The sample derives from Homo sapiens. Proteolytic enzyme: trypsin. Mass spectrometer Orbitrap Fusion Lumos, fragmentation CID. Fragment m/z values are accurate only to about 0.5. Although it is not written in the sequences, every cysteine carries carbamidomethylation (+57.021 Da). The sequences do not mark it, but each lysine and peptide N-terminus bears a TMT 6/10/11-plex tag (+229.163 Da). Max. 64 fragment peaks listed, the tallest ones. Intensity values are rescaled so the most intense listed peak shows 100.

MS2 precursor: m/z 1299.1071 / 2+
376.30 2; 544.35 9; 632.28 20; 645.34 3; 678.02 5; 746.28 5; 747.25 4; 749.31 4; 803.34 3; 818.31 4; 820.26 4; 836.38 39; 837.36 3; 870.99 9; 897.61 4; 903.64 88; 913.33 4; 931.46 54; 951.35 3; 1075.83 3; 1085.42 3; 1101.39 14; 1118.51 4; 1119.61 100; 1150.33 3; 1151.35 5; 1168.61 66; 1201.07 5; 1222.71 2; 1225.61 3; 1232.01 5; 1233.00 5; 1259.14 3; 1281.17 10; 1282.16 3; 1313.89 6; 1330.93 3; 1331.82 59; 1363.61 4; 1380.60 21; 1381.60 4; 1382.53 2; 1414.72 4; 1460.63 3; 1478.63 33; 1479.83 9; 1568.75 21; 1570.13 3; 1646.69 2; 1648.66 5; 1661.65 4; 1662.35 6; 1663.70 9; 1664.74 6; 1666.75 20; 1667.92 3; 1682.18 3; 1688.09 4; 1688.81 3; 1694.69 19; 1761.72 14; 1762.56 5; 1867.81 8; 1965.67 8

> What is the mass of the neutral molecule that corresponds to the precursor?
Neutral mass: 2596.200 Da; formula: (m/z − 1.00728) × 2.

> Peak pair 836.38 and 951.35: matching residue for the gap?
The separation is 114.97, consistent with aspartate (D) at residue mass 115.03.

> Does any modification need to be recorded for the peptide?
Yes. Modification entry: phosphorylation on T10.

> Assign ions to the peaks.
  376.30 y1
  632.28 b4
  746.28 b5
  749.31 y6
  803.34 b6
  836.38 y7
  837.36 y7 isotope
  913.33 b7-18
  931.46 b7
  951.35 y8
  1085.42 b9
  1119.61 y10
  1168.61 b10-98
  1331.82 y12
  1363.61 b11
  1380.60 b12-98
  1381.60 b12-98 isotope
  1414.72 y13-98
  1460.63 b12-18
  1478.63 b12
  1479.83 b12 isotope
  1568.75 y15-98
  1646.69 b14
  1648.66 y15-18
  1663.70 b15-98
  1664.74 b15-98 isotope
  1666.75 y15
  1667.92 y15 isotope
  1761.72 b15
  1762.56 b15 isotope
  1867.81 y18-98

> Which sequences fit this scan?
SLSDNGQPGT(+79.97)PDPADSGGTSAK (prob. 99%)

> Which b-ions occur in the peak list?
b4, b5, b6, b7, b9, b11, b12, b14 and b15.

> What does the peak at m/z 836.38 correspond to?
At m/z 836.38 the ion is y7, which denotes the last 7 residues (SGGTSAK), charge 1+.

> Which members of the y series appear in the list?
y1, y6, y7, y8, y10, y12 and y15.

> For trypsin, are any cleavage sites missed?
No, none.